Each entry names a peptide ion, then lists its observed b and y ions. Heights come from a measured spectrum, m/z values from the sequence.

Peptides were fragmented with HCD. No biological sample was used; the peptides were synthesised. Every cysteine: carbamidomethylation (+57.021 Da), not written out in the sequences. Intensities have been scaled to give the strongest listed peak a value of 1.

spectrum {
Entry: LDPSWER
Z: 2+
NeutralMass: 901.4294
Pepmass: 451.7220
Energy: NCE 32
       m/z    rel_int        ion
    175.12       0.15         y1
    229.12       0.16         b2
    304.16       0.05         y2
    337.67       0.72       y5++
    395.18       0.01       y6++
    490.24       0.27         y3
    577.27       0.74         y4
    674.33       1.00         y5
    789.35       0.05         y6
}

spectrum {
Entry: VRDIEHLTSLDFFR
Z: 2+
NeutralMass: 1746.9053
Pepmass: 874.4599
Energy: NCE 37
       m/z    rel_int        ion
    175.12       0.55         y1
    256.18       0.12         b2
    322.19       0.08         y2
    371.20       0.24         b3
    432.24       0.05       b7++
    469.26       1.00         y3
    482.76       0.07       b8++
    526.28       0.08       b9++
    568.30       0.07       y9++
    584.28       0.08         y4
    613.33       0.28         b5
    640.34       0.39      b11++
    697.37       0.07         y5
    750.39       0.22         b6
    784.40       0.13         y6
    863.47       0.09         b7
    885.45       0.32         y7
    998.53       0.25         y8
   1135.59       0.29         y9
   1164.64       0.05        b10
   1264.63       0.09        y10
   1279.66       0.50        b11
   1377.72       0.09        y11
   1492.74       0.09        y12
}

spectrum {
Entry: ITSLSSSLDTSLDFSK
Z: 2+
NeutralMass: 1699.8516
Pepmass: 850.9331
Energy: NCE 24
       m/z    rel_int        ion
    147.11       0.04         y1
    215.14       0.31         b2
    234.14       0.14         y2
    302.17       0.18         b3
    381.21       0.12         y3
    415.26       0.10         b4
    496.24       0.18         y4
    502.29       0.09         b5
    556.78       0.01      y10++
    589.32       0.03         b6
    609.32       0.08         y5
    643.81       0.04      y12++
    676.35       0.04         b7
    696.36       0.15         y6
    700.35       0.06      y13++
    743.87       0.15      y14++
    789.44       0.03         b8
    794.39       0.12      y15++
    797.40       0.21         y7
    904.46       0.04         b9
    912.43       0.48         y8
   1005.51       0.03        b10
   1025.52       0.32         y9
   1092.54       0.01        b11
   1112.55       0.43        y10
   1199.58       0.60        y11
   1205.63       0.01        b12
   1286.61       1.00        y12
   1320.65       0.03        b13
   1399.70       0.15        y13
   1467.72       0.02        b14
   1486.73       0.35        y14
   1554.75       0.01        b15
   1587.77       0.06        y15
}

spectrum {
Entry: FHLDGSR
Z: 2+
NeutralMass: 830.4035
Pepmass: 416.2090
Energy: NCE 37
       m/z    rel_int        ion
    175.12       0.36         y1
    262.15       0.05         y2
    285.13       0.89         b2
    319.17       1.00         y3
    342.67       0.29       y6++
    398.22       0.06         b3
    434.20       0.78         y4
    547.28       0.91         y5
    684.34       0.03         y6
}

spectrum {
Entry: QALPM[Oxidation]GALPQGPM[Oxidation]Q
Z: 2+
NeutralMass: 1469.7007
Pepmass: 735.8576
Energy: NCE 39
       m/z    rel_int        ion
    147.08       0.76         y1
    200.10       0.65         b2
    294.11       0.59         y2
    313.19       0.73         b3
    391.16       1.00         y3
    448.19       0.80         y4
    557.28       0.05         b5
    614.30       0.12         b6
    673.30       0.66         y6
    685.33       0.22         b7
    786.38       0.05         y7
    798.42       0.15         b8
    895.47       0.03         b9
   1023.53       0.04        b10
}